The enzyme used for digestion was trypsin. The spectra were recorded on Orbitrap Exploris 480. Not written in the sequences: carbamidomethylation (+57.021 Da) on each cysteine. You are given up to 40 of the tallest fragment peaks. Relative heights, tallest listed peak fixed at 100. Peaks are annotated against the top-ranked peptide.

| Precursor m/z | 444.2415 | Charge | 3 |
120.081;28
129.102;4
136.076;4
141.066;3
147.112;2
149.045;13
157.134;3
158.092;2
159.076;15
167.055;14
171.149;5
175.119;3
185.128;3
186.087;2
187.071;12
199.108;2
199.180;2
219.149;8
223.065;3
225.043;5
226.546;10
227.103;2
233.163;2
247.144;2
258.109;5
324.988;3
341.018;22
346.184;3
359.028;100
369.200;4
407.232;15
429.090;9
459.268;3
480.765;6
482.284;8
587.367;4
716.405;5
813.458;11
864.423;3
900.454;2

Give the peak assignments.
175.119 (y1 +R); 346.184 (y3 +NG); 459.268 (y4 +I); 587.367 (y5 +K); 716.405 (y6 +E); 813.458 (y7 +P); 407.232 (y7(2+)); 480.765 (y8(2+) +F); 187.071 (b2 +DA); 258.109 (b3 +A); 158.092 (y1-17); 159.076 (a2); 120.081 (immonium F)

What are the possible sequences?
DAALFPEKINGR (firm)

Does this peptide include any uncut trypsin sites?
It contains 1, located after K8.